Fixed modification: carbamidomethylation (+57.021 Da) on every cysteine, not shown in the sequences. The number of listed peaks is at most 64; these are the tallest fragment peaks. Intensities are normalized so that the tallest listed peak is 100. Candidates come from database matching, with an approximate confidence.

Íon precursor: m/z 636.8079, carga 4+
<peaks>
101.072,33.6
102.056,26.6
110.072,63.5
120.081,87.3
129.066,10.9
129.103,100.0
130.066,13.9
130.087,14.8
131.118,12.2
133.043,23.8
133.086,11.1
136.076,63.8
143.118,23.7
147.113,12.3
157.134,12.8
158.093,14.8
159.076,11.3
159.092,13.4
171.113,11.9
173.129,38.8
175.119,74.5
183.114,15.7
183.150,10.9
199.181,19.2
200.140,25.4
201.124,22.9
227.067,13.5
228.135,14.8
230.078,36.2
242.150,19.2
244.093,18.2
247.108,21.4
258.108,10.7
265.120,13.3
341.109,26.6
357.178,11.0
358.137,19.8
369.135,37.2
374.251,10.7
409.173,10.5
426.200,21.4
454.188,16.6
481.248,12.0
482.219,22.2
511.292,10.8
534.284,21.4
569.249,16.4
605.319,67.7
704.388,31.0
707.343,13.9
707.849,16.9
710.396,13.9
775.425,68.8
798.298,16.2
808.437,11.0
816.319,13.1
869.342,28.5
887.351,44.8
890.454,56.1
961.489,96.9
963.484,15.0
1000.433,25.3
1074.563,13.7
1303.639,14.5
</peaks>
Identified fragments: y1 +R = 175.12, y3 +AK = 374.25, y4 +C = 534.28, y5 +A = 605.32, y6 +V = 704.39, y7 +A = 775.43, y8 +D = 890.45, y9 +A = 961.49, y9(2+) = 481.25, y10 +I = 1074.56, y12 +DN = 1303.64, b3 +ACH = 369.14, b4 +L = 482.22, b5 +S = 569.25, b7 +CS = 816.32, b8 +A = 887.35, b9 +L = 1000.43, y1-NH3 = 158.09, y13-H2O(2+) = 707.34, y13-NH3(2+) = 707.85, b7-H2O = 798.30, b8-H2O = 869.34, internal AV-CO = 143.12, internal SA = 159.08, internal AV = 171.11, internal LS-CO = 173.13, internal LS-H2O = 183.11, internal AK = 200.14, internal LS = 201.12, internal NI = 228.14, internal DN = 230.08, internal LQ = 242.15, internal QD = 244.09, internal ADA = 258.11, internal LQD = 357.18, internal QDN = 358.14, Q immonium = 101.07, H immonium = 110.07, C(cam) immonium = 133.04
Potential peptides:
1) ACHLSCSALLQDNIADAVACAKR: 99%
Modifications: only the fixed ones
Calculated mass: 2543.2043 Da
Mass error: -0.7 ppm
Explained intensity: 66%
Backbone bonds with an ion: 16 of 22
Species: Homo sapiens
Precursor neutral mass: 2543.202 Da
Order not shown by the fragments: A1-H3, C6-S7, L10-Q11, D12-N13, A21-K22

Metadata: Sample: Homo sapiens. Sample details: material: peripheral blood mononuclear cells; treatment: inflammatory stimulation; extract: nuclear proteins; method: Q Exactive LC-MS/MS. The data were collected using HCD fragmentation.